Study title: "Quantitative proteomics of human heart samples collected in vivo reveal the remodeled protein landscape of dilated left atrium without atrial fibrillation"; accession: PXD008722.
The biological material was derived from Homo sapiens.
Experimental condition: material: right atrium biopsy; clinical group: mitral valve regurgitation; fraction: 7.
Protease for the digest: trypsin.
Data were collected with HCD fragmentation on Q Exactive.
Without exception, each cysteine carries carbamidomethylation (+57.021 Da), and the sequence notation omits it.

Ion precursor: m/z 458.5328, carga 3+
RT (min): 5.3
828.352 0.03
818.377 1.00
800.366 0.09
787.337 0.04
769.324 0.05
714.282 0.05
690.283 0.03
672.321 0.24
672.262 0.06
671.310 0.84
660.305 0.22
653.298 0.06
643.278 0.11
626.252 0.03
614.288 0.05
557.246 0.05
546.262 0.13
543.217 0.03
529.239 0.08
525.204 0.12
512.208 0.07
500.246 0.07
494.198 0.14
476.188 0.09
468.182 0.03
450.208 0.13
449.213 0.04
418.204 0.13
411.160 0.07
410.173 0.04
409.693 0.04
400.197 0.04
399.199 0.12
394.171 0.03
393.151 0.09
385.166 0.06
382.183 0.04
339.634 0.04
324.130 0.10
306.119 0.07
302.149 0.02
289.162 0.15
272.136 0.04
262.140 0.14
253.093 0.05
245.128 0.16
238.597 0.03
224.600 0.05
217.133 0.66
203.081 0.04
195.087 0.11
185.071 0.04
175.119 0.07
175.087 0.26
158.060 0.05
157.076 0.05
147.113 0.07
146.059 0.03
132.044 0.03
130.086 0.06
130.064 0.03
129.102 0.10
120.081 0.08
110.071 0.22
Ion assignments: 175.119 y1 +R, 289.162 y2 +N, 418.204 y3 +E, 546.262 y4 +Q, 660.305 y5 +N, 195.087 b2 +HG, 324.130 b3 +E, 411.160 b4 +S, 512.208 b5 +T, 714.282 b6 +W(+15.99), 543.217 b9^2+ +NQE, 272.136 y2-NH3, 400.197 y3-H2O, 529.239 y4-NH3, 643.278 y5-NH3, 306.119 b3-H2O, 393.151 b4-H2O, 494.198 b5-H2O, 110.071 imm(H)
Matches:
* HGESTW(+15.99)NQENR | highly likely
Modified residues: oxidation on W6
Chemical formula: C55H80N20O22
Monoisotopic mass: 1372.5756 Da
Intensity explained: 26%
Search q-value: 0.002
Protein match: Phosphoglycerate mutase 2 (PGAM2, P15259)
Organism: Homo sapiens
Precursor neutral mass: 1372.577 Da
Order not fixed by the main ion series: H1-G2